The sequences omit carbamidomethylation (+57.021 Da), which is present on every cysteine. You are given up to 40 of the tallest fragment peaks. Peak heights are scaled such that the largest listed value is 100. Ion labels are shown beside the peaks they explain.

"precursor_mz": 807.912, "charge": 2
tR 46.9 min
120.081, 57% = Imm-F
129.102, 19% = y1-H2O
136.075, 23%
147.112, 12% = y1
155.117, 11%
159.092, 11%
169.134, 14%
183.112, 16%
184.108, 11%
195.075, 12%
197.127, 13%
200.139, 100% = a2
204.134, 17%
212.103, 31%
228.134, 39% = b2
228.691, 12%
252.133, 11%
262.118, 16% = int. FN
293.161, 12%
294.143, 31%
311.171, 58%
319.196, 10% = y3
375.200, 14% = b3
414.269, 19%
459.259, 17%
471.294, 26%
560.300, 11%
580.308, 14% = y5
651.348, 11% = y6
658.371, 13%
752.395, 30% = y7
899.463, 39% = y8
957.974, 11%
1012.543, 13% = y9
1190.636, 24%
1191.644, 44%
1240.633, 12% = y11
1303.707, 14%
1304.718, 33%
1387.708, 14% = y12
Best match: NIFNNLFTANFTAK
Match probability: 90%
Alternatives: none close
Molecular formula: C75H111N19O21
Monoisotopic mass: 1613.8202 Da
Matched intensity: 45%
Precursor neutral mass: 1613.809 Da

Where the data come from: The protease used was trypsin. The mass spectrometer used was Q Exactive HF, with HCD as the fragmentation method.